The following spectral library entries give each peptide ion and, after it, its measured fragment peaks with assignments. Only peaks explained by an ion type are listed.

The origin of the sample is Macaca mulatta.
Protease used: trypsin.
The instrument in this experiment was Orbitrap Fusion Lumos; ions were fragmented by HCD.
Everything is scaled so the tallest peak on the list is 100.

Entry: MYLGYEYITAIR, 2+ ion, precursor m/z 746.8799
136.076(18)(Y immonium) 175.119(8)(y1)
249.160(6)(int(YL-CO)) 267.117(91)(a2)
277.155(4)(int(YL)) 288.203(2)(y2)
293.115(3)(int(YE)) 295.112(44)(b2)
334.177(8)(int(YLG)) 350.134(2)(int(GYE))
359.241(5)(y3) 408.196(8)(b3)
460.289(14)(y4) 465.216(4)(b4)
573.374(14)(y5) 736.437(32)(y6)
847.468(3)(y7-H2O) 865.479(38)(y7)
1028.545(26)(y8) 1067.553(2)(y9-H2O)
1085.565(100)(y9) 1198.649(62)(y10)
1361.715(7)(y11)
Assignment confidence: secure, 99%

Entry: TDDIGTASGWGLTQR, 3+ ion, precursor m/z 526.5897
159.078(5)(int(GT)) 159.091(50)(W immonium)
175.119(10)(y1) 189.086(6)(a2)
216.113(5)(int(GW-CO)) 217.082(14)(b2)
244.107(8)(int(GW)) 278.663(4)(y5-H2O^2)
303.178(6)(y2) 332.109(23)(b3)
372.196(9)(y6-NH3^2) 404.225(31)(y3)
417.200(5)(a4) 445.195(4)(b4)
517.307(21)(y4) 574.331(100)(y5)
585.252(4)(b6-H2O) 603.263(5)(b6)
656.288(4)(b7-H2O) 760.409(17)(y6)
817.430(19)(y7) 904.462(12)(y8)
1133.576(5)(y11)
Assignment confidence: secure, 99%